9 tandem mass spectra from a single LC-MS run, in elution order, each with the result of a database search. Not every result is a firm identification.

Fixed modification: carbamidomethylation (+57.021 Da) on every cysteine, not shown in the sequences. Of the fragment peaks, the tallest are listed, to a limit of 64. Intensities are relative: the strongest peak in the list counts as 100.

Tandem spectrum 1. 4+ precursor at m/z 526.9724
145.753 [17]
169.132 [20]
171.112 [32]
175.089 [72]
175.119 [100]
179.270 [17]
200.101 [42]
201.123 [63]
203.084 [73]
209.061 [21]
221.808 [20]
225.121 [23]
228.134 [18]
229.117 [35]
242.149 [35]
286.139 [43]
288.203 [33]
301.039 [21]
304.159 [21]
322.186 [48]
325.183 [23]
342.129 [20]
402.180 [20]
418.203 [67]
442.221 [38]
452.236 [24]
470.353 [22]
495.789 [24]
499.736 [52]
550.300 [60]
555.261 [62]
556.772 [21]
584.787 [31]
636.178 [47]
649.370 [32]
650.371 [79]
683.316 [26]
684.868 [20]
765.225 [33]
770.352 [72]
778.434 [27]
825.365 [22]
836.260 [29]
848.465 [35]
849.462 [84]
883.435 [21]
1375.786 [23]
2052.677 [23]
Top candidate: IQPDEEATGLDLSQHNER with an iron(III) ion in place of three protons (+52.911 Da); the site is not settled [good, 90%]
Peak annotations:
y(1) 175.119
y(6) 770.352
y(3) 418.203
y(4) 555.261
y(8)^2 499.736
b(5) 636.178
GLD internal 286.139
y(7)^2 442.221
b(2) 242.149
b(6) 765.225
y(10)^2 584.787
b(7) 836.260
y(5) 683.316
b(2)-NH3 225.121
y(2) 304.159
y(7) 883.435

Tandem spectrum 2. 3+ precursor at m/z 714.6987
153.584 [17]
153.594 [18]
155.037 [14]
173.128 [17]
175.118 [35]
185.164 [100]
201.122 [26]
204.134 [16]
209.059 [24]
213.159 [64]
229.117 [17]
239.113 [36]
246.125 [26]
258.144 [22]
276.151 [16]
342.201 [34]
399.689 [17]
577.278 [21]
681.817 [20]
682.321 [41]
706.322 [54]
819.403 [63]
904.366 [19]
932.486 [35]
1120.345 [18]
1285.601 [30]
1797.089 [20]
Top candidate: LVEVGTEKDTHLLEAMAER via the M+1 peak [good, 90%]
Bond coverage: 8 of 18
Residues whose order the peaks leave open: L1-V2, V4-K8, D9-H11, A15-E18
Peak annotations:
a(2) 185.164
b(2) 213.159
y(7) 819.403
y(6) 706.322
TH internal 239.113
y(1) 175.118
y(8) 932.486
b(3) 342.201
y(11) 1285.601
VE-CO internal 201.122
EK internal 258.144
y(5) 577.278
VE internal 229.117

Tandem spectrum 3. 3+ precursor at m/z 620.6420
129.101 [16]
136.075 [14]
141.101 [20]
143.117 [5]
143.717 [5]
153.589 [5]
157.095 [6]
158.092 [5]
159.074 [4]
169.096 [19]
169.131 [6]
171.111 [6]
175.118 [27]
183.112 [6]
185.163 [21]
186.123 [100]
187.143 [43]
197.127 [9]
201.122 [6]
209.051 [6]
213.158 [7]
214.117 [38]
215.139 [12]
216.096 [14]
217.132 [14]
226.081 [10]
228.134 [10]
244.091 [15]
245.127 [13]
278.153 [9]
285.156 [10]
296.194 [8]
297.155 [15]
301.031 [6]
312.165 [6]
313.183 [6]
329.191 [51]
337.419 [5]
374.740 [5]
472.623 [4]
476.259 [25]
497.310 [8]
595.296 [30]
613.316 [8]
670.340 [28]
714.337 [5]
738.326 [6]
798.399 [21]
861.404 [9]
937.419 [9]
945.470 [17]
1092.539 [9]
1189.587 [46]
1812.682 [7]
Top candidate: NVTINEPFFQGHFPGR [firm, 99%]
Bond coverage: 10 of 15
Residues whose order the peaks leave open: N1-V2, T3-E6, P14-G15
Peak annotations:
a(2) 186.123
y(3) 329.191
y(10) 1189.587
TI-CO internal 187.143
b(2) 214.117
y(10)^2 595.296
y(6) 670.340
y(1) 175.118
y(4) 476.259
y(7) 798.399
y(8) 945.470
b(3)-H2O 297.155
NE internal 244.091
NE-CO internal 216.096
PF-CO internal 217.132
PF internal 245.127
TI internal 215.139
NE-H2O internal 226.081
IN internal 228.134
TI-H2O internal 197.127
y(9) 1092.539
y(5) 613.316
VT internal 201.122
VT-H2O internal 183.112
y(3)-NH3 312.165
y(1)-NH3 158.092
PFFQGH internal 714.337

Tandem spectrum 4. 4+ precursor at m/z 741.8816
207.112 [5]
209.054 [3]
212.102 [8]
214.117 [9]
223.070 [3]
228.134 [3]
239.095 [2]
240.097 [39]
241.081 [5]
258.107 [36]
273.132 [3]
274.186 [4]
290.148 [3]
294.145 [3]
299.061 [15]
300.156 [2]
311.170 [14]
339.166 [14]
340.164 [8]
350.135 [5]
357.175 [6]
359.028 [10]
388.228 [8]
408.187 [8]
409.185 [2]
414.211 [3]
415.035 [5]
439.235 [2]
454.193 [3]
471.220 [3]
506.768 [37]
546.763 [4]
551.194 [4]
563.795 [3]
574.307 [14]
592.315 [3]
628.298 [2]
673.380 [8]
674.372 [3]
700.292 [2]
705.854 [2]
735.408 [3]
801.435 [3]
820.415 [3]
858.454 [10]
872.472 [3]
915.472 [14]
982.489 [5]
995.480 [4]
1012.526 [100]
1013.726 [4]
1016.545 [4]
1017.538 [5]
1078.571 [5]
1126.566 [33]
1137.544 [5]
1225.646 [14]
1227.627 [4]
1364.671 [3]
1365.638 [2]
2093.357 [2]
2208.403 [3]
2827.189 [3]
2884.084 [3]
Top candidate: YADAIDAIN[Deamidated]GAGRPVVAVDLPSGLHADTGK [speculative, 20%] / YADAIDAINGAGRPVVAVDLPSGLHADTGK via the M+1 peak [speculative, 15%]
Peak annotations for the first candidate:
a(2) 207.112
y(11)-NH3 1078.571
b(3) 350.135
y(10) 982.489
y(27)^3 872.472
y(6) 628.298

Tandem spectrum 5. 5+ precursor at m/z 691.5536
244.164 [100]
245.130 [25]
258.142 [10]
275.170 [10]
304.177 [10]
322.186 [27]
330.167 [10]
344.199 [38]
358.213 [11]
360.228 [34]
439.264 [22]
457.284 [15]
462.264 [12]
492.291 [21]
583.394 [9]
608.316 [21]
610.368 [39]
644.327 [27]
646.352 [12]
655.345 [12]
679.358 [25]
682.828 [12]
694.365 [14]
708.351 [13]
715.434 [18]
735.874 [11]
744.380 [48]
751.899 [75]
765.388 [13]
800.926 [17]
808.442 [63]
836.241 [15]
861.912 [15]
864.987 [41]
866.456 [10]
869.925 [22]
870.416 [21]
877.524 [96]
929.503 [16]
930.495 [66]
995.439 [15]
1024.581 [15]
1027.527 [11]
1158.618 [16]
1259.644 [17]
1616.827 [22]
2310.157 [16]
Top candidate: ALHGISGDDESKATLNELITVETQHLAFWQK via the M+2 peak [good, 85%]
Bond coverage: 12 of 30
Residues whose order the peaks leave open: A1-H3, G4-I5, S6-E10, S11-E17, T20-V21, T23-Q24, H25-L26, F28-W29, Q30-K31
Peak annotations:
y(12)^2 744.380
b(3) 322.186
y(10)^2 644.327
y(5) 679.358
b(17)^2 869.925
b(5) 492.291
y(4) 608.316
y(13)^2 800.926
y(9) 1158.618
y(7) 929.503
b(10) 995.439
b(22)^3 765.388
b(14)-H2O^2 682.828
y(12)-NH3^2 735.874
y(2) 275.170
TVE internal 330.167
y(2)-NH3 258.142
b(3)-H2O 304.177

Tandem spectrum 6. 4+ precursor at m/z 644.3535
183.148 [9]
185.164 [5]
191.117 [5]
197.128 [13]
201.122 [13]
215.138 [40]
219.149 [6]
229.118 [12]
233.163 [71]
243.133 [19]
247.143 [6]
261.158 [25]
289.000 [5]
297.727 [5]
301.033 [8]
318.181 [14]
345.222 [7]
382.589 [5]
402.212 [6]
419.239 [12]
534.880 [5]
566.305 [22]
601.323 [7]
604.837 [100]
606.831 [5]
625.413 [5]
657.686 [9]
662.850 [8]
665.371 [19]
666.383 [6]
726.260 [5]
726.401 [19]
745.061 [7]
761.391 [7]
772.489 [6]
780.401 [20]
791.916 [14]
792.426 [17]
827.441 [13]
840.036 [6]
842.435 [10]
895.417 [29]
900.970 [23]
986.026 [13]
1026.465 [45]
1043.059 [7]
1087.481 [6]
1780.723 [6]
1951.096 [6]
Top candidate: ELVFLGLFAMKDPLRPEAAEAVR via the M+2 peak [good, 90%]
Bond coverage: 9 of 22
Residues whose order the peaks leave open: E1-L2, V3-L5, G6-L7, K11-D12, P13-R15, P16-E20, A21-R23
Peak annotations:
y(11)^2 604.837
a(2) 215.138
y(16)^2 900.970
b(2) 243.133
y(13)^2 726.401
y(14)^2 791.916
FLG internal 318.181
y(15)^2 827.441
y(18)^2 986.026
y(8) 842.435
y(18)^3 657.686
y(3) 345.222

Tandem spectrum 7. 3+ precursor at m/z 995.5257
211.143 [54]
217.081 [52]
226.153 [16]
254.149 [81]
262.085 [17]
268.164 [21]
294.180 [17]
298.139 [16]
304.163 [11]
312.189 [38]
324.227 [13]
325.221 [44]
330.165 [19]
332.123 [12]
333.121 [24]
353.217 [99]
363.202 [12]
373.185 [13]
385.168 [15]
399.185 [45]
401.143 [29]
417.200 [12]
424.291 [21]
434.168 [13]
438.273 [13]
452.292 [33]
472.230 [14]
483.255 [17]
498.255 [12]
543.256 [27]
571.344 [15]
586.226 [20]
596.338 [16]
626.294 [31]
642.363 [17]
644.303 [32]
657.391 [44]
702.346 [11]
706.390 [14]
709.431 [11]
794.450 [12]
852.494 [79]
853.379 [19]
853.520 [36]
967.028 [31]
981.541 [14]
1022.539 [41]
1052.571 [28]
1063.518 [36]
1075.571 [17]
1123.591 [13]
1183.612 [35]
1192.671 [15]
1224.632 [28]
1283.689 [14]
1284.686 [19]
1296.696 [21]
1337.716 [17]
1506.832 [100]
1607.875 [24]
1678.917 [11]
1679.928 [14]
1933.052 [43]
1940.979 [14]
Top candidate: TDLSVGFIPITCATPIIMAEPLGFYKK via the M+2 peak [firm, 99%]
Bond coverage: 14 of 26
Residues whose order the peaks leave open: T1-D2, V5-I8, P9-C12, P15-I16, P21-L22, G23-F24, Y25-K27
Peak annotations:
y(13) 1506.832
y(7) 852.494
b(2) 217.081
b(4)-H2O 399.185
PIT internal 312.189
y(10) 1183.612
PITCAT internal 644.303
y(9) 1052.571
PITCA internal 543.256
TCA internal 333.121
y(14) 1607.875
y(11) 1296.696
PLG internal 268.164
b(3) 330.165
y(19)^2 1075.571
PIT-H2O internal 294.180
y(5) 642.363
AEP internal 298.139
y(15) 13C 1679.928
PLGFYK internal 706.390
y(23)^2 1283.689
y(8) 981.541
TCAT internal 434.168
IPI internal 324.227
y(20)-NH3^2 1123.591
y(3) 438.273
b(4) 417.200
b(5)-H2O 498.255
VGF internal 304.163
y(15) 1678.917
b(7)-H2O 702.346

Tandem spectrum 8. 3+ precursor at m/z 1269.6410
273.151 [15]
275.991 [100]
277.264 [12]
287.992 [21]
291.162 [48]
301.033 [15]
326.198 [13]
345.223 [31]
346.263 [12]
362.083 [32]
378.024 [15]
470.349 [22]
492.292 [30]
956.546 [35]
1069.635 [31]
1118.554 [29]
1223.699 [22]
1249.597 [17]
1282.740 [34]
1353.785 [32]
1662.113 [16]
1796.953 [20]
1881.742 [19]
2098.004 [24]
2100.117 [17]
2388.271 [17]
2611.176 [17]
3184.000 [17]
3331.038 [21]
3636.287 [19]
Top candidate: HVALAPDADLDMVAGMTPGFSGADLANVINEAALLAVR via the M+1 peak [tentative, 60%]
Peak annotations:
y(9) 956.546
y(12) 1282.740
y(13) 1353.785
y(10) 1069.635
y(3) 345.223
b(5) 492.292
b(11) 1118.554
y(18) 1796.953
b(12) 1249.597

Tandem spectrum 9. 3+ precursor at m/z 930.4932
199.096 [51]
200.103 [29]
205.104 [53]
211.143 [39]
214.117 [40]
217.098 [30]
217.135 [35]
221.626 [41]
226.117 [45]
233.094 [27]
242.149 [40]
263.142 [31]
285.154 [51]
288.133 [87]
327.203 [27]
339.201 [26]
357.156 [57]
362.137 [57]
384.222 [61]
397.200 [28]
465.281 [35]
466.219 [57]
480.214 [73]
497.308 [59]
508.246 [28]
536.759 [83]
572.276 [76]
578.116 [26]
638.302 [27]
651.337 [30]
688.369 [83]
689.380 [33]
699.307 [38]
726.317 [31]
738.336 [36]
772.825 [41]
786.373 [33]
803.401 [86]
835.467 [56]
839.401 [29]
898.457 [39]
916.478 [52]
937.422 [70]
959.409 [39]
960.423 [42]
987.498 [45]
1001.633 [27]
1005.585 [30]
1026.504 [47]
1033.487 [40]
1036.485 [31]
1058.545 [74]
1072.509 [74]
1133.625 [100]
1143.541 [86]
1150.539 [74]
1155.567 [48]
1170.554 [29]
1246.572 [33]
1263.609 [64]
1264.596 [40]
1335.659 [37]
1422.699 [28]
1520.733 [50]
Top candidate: LQWDMPSLSLLGQSVGAAVALEYALR via the M+1 peak [tentative, 60%]
Peak annotations:
y(11) 1133.625
y(7) 835.467
b(2) 242.149
y(9) 1005.585
y(5) 651.337

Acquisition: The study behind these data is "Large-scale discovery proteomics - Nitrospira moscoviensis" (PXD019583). Taxon: Nitrospira moscoviensis. Sample conditions: run type: fraction series; strain: M-1; genome: NZ_CP011801.1; material: cells; medium: NOB mineral salts medium with nitrite; setting: membrane bioreactor, steady state; extract: soluble protein fraction, high pH reversed-phase fractionated; fraction: high pH fraction 8. Proteolytic enzyme: trypsin. Run on Q Exactive.